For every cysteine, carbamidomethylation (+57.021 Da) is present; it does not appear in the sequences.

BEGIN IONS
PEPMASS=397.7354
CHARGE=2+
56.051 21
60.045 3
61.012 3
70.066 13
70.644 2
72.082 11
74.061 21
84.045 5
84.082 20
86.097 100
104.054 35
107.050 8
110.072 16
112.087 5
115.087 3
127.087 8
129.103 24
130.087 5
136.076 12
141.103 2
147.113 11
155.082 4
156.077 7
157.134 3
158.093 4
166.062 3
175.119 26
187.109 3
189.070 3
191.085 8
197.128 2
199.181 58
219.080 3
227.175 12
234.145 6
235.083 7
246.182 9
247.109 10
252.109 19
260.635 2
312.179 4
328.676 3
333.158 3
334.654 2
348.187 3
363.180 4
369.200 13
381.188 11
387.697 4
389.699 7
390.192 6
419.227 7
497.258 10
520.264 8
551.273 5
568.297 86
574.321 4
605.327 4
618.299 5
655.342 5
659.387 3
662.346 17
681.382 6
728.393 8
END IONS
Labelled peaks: 175.12 = y(1); 312.18 = y(2); 369.20 = y(3); 497.26 = y(4); 568.30 = y(5); 681.38 = y(6); 227.18 = b(2); 158.09 = y(1)-NH3; 551.27 = y(5)-NH3; 199.18 = a(2); 84.05 = imm Q-NH3; 86.10 = imm L/I; 110.07 = imm H; 112.09 = imm R-NH3
Possible peptides:
  LIAQGHR (confidence 0.99)
Modified residues: none; Monoisotopic mass: 793.4559 Da; Precursor error: +0.5 ppm; Backbone bonds with an ion: 6 of 6; Protein: LacI family DNA-binding transcriptional regulator (HWQ14_10075, A0A7H8UEZ4); Taxon: Enterobacter cloacae; Order not fixed by the main ion series: none

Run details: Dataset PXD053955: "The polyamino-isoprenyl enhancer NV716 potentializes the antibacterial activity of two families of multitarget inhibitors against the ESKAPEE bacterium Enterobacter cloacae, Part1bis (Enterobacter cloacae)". The origin of the sample is Enterobacter cloacae. Sample details: strain: ATCC 23355; material: cell lysate; extract: streptavidin enrichment of click-labelled proteins. Digestion: trypsin. What were the spectra measured on? Q Exactive Plus. Fragments with a clear isotope pattern were recalculated as singly charged ions.